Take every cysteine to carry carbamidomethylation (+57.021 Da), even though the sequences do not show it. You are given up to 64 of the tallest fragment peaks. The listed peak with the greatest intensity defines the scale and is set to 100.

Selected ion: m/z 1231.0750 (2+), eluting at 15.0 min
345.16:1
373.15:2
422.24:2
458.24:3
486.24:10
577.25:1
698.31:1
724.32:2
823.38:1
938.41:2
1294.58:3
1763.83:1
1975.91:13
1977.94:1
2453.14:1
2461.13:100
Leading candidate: M[+15.9949]GPAIPDAGELVEQVDVFDDAEK
Estimated probability: 0.90
Other contenders: none
Theoretical neutral mass: 2460.1366 Da; Bonds covered: 8 of 22; Observed mass: 2460.135 Da
Peak assignments:
345.16:1 a4
373.15:2 b4
422.24:2 b5-64
458.24:3 a5
486.24:10 b5
577.25:1 y5
698.31:1 b7
724.32:2 y6
823.38:1 y7
938.41:2 y8
1294.58:3 y11
1763.83:1 y16
1975.91:13 y18
1977.94:1 n/a
2453.14:1 n/a
2461.13:100 precursor

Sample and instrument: The protease used was trypsin. Recorded on TripleTOF 5600.